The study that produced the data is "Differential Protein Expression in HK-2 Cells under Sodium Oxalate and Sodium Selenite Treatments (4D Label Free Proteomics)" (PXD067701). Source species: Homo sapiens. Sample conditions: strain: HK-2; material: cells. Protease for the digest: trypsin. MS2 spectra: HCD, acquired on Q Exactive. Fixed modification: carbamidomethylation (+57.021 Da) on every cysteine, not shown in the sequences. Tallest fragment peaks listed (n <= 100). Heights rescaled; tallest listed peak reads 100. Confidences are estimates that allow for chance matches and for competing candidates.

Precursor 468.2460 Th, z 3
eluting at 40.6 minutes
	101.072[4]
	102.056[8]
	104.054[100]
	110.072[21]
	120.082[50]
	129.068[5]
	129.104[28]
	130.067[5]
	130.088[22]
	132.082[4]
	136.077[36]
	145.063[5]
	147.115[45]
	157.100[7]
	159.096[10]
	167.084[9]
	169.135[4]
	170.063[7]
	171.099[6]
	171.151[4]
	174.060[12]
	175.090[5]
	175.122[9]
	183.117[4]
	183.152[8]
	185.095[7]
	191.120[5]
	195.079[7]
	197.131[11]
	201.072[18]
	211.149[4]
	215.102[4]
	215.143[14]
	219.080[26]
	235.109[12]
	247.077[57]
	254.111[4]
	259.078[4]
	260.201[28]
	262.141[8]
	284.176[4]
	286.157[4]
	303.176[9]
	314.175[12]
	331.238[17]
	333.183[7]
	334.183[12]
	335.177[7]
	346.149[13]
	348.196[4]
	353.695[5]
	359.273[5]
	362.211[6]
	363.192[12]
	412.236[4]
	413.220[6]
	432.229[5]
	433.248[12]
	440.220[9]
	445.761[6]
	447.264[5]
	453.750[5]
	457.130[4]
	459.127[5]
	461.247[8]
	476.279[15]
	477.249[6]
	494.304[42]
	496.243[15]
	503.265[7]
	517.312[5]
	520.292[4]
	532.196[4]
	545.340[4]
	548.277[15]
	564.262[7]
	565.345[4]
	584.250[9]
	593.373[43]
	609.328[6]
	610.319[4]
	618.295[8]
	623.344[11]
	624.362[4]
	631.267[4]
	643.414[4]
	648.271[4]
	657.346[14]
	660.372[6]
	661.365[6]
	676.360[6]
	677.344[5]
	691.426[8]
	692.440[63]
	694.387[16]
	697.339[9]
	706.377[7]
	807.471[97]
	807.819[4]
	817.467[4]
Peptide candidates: {"SPFHDIPIYADK": 0.99}
Chemical formula: C66H95N15O19 | Monoisotopic mass: 1401.6929 Da | Error: +16.6 ppm | Cleavages seen: 9 of 11 | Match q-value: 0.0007 | Observed mass: 1401.716 Da | Peptide ends: one end was not made by the enzyme | Stretches of unproven order: S1-P2, F3-H4
Identified fragments: 147.12 y(1), 262.14 y(2), 333.18 y(3), 496.24 y(4), 609.33 y(5), 706.38 y(6), 353.70 y(6)^2+, 185.10 b(2), 235.11 b(4)^2+, 584.25 b(5), 697.34 b(6), 129.10 y(1)-H2O, 130.09 y(1)-NH3, 167.08 b(2)-H2O, 157.10 a(2), 348.20 internal-IYA, 110.07 immonium H, 120.08 immonium F, 136.08 immonium Y